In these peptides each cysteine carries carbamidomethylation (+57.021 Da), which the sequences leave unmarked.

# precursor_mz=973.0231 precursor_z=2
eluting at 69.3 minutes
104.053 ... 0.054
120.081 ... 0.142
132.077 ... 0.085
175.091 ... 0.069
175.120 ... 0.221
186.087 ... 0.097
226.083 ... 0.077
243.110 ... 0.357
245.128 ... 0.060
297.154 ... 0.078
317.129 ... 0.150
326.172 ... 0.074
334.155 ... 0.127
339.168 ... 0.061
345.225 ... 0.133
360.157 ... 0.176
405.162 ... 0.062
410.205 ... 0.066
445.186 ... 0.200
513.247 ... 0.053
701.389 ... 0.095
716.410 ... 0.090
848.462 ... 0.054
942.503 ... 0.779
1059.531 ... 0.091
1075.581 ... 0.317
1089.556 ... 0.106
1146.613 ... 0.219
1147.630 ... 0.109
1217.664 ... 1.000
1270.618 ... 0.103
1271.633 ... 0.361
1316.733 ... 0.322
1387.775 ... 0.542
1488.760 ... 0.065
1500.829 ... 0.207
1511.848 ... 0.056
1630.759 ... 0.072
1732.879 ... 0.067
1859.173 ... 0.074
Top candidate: MANQIAVAANLFGAVEAVR (confident)
Modified residues: none; Formula: C85H141N25O25S; Calculated mass: 1944.0251 Da; Observed mass: 1944.032 Da; Order not shown by the fragments: M1-N3, N10-L11, G13-E16, A17-V18
Ion assignments:
175.120 y1
345.225 y3
701.389 y7
848.462 y8
1075.581 y10
1146.613 y11
1217.664 y12
1316.733 y13
1387.775 y14
1500.829 y15
317.129 b3
445.186 b4
175.091 a2
186.087 int AN
243.110 int NQ
104.053 imm M
120.081 imm F

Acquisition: Sample details: organism: Treponema pedis; material: cell pellet. The peptides come from proteins digested with trypsin. The mass spectrometer used for acquisition was Q Exactive.